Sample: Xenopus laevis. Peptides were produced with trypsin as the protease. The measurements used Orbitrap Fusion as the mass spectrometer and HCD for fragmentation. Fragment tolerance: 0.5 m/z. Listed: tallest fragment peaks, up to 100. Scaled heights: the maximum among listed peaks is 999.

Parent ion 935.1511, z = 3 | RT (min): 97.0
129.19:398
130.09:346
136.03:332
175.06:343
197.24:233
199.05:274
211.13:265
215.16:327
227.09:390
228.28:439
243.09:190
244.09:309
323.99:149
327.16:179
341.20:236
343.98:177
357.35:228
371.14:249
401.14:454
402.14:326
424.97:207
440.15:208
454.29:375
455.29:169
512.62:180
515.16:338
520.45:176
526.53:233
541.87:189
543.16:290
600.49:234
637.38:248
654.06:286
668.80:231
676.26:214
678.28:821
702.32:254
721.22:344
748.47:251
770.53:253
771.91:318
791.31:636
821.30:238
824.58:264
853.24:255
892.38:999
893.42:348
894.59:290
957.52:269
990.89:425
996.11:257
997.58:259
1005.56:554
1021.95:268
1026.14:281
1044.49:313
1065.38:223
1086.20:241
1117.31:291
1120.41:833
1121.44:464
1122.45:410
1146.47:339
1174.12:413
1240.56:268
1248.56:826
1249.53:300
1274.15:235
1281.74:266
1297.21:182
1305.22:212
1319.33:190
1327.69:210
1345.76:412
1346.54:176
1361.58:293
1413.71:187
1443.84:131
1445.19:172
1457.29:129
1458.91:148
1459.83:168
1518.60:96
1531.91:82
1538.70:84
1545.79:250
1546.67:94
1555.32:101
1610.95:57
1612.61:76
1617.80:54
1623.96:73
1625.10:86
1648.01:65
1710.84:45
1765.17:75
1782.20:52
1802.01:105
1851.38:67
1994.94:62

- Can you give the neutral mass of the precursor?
  Computed: 2802.431 Da. Method: (m/z − 1.00728) × 3.

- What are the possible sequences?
  * IEQDTDTKITISPLQDLTLYNPER (high, 99%)

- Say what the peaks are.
  892.38 y7 | 1120.41 y9 | 1248.56 y10 | 678.28 y5 | 791.31 y6 | 1005.56 y8 | 1121.44 y9 13C | 401.14 y3 | 1345.76 y23^2 | 893.42 y7 13C | 175.06 y1 | 515.16 y4 | 136.03 Imm-Y | 215.16 a2 | 1044.49 b9 | 1249.53 y10 13C | 1361.58 y11 | 1240.56 b11-H2O | 702.32 b6 | 1545.79 y13 | 371.14 b3 | 243.09 b2 | 1546.67 y13 13C | 1538.70 b14-NH3 | 1994.94 b18-H2O